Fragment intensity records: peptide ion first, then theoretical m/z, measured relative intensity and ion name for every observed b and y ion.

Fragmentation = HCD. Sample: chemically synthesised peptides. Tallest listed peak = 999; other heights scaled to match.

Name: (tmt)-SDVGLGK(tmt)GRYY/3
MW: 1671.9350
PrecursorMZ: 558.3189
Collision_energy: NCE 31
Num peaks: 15
182.08 40 y1
317.20 20 b1
345.14 60 y2
432.23 400 b2
486.78 30 y6²⁺
531.30 140 b3
543.32 30 y7²⁺
571.83 260 y8²⁺
586.86 50 b8²⁺
588.32 210 b4
621.36 809 y9²⁺
678.88 60 y10²⁺
701.40 50 b5
758.42 999 b6
972.55 20 y6

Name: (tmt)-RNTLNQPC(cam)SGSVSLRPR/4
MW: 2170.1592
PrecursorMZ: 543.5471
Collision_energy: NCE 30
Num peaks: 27
175.12 210 y1
271.18 40 y4²⁺
272.17 130 y2
301.18 30 b3²⁺
357.73 30 b4²⁺
405.88 220 y11³⁺
414.75 190 b5²⁺
436.26 40 y8²⁺
478.78 569 b6²⁺
479.78 150 y9²⁺
524.28 50 y14³⁺
559.79 130 y10²⁺
607.32 90 b8²⁺
608.32 999 y11²⁺
628.39 80 y5
634.01 70 b15³⁺
650.84 50 b9²⁺
666.36 80 b16³⁺
672.35 420 y12²⁺
679.35 130 b10²⁺
722.86 230 b11²⁺
729.37 160 y13²⁺
772.40 50 b12²⁺
828.49 60 b5
836.43 70 y15²⁺
956.55 50 b6
958.54 50 y9

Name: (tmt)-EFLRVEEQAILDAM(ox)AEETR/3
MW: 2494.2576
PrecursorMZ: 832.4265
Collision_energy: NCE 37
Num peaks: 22
175.12 470 y1
276.17 999 y2
359.21 206 b1
388.24 206 b4²⁺
405.21 235 y3
437.77 29 b5²⁺
502.29 206 b6²⁺
506.28 132 b2
534.25 73 y4
566.81 279 b7²⁺
605.29 235 y5
619.37 118 b3
630.84 543 b8²⁺
666.36 793 b9²⁺
722.90 602 b10²⁺
779.45 250 b11²⁺
836.96 940 b12²⁺
872.48 235 b13²⁺
938.39 73 y8
1051.47 59 y9
1132.62 59 b7
1331.72 59 b9

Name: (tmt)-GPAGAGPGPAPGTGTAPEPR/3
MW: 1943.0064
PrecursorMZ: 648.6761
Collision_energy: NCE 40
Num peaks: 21
175.12 330 y1
272.17 569 y2
287.19 80 b1
455.28 120 b3
491.75 60 y10²⁺
498.27 220 y4
512.30 340 b4
569.30 110 y5
583.34 340 b5
640.36 999 b6
670.35 60 y6
727.37 150 y7
794.44 839 b8
828.42 130 y8
829.42 50 y19²⁺
885.44 290 y9
962.53 150 b10
982.50 779 y10
1053.53 90 y11
1150.59 90 y12
1207.61 60 y13

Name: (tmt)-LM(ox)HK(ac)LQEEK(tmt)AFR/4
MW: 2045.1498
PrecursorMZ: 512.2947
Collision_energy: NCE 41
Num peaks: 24
175.12 300 y1
314.18 20 b3²⁺
322.19 60 y2
343.25 420 b1
375.74 160 y4²⁺
393.22 60 y3
399.23 140 b4²⁺
440.27 190 y5²⁺
455.77 20 b5²⁺
490.29 230 b2
504.79 280 y6²⁺
519.63 40 y10³⁺
568.82 649 y7²⁺
625.36 999 y8²⁺
627.35 140 b3
710.41 250 y9²⁺
750.48 10 y4
778.94 20 y10²⁺
797.45 10 b4
852.46 20 y11²⁺
879.52 10 y5
1008.57 30 y6
1136.63 20 y7
1249.71 10 y8

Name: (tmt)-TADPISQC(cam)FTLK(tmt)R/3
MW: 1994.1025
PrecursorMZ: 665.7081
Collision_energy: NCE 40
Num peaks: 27
175.12 350 y1
323.23 20 y3²⁺
331.22 150 b1
373.76 20 y4²⁺
402.26 110 b2
447.29 40 y5²⁺
517.28 999 b3
532.38 30 y2
591.34 20 y7²⁺
614.33 180 b4
634.85 90 y8²⁺
645.46 20 y3
691.39 70 y9²⁺
727.42 130 b5
739.92 619 y10²⁺
797.43 50 y11²⁺
814.45 70 b6
832.95 20 y12²⁺
893.58 60 y5
911.00 50 b12²⁺
942.51 60 b7
1053.61 100 y6
1102.54 30 b8
1181.67 50 y7
1268.70 170 y8
1381.78 40 y9
1478.84 60 y10

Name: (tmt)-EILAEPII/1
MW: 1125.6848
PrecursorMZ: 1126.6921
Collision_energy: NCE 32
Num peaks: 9
245.19 20 y2
342.24 60 y3
359.21 300 b1
472.30 420 b2
585.38 569 b3
656.42 659 b4
785.46 999 b5
882.51 100 b6
995.60 100 b7